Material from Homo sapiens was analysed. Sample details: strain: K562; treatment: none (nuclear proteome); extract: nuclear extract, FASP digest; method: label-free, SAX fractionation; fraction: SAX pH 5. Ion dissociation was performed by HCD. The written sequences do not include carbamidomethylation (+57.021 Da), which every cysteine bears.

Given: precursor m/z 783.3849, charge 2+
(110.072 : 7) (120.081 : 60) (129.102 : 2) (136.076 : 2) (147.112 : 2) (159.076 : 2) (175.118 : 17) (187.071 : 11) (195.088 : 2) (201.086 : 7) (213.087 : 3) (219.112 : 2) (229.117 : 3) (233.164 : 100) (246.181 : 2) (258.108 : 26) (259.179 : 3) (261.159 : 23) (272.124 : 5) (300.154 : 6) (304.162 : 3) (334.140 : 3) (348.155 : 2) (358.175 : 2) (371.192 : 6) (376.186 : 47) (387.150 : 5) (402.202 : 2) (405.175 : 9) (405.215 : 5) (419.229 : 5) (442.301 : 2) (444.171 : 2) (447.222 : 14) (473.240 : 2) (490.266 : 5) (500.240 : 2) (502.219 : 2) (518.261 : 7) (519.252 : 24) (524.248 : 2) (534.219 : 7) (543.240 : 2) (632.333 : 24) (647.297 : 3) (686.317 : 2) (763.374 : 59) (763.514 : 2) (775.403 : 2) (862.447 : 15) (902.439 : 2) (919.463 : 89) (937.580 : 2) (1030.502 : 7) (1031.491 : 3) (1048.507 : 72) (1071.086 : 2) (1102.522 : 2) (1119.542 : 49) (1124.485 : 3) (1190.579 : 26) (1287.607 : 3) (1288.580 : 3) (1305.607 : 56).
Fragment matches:
  120.081 F immonium
  159.076 internal-DA-CO
  175.118 y1
  187.071 internal-DA
  201.086 internal-AE
  229.117 internal-ID
  233.164 a2
  258.108 internal-DAA
  261.159 b2
  272.124 internal-AAE
  300.154 internal-IDA
  304.162 y2
  358.175 b3-H2O
  371.192 internal-IDAA
  376.186 b3
  387.150 internal-DAAE
  419.229 a4
  447.222 b4
  490.266 a5
  502.219 y4-NH3
  518.261 b5
  519.252 y4
  632.333 y5
  647.297 b6
  686.317 b7-H2O
  763.374 y6
  862.447 y7
  902.439 y8-NH3
  919.463 y8
  1030.502 y9-H2O
  1048.507 y9
  1102.522 y10-NH3
  1119.542 y10
  1190.579 y11
  1287.607 y12-H2O
  1288.580 y12-NH3
  1305.607 y12
Sequence: FIDAAEGVMLNTER, near certain
Precursor error: -0.2 ppm
Matched intensity: 91%
Cleavages seen: 11 of 13
Protein match: 116 kDa U5 small nuclear ribonucleoprotein component (EFTUD2, Q15029)
Location: 228-241
Measured neutral mass: 1564.755 Da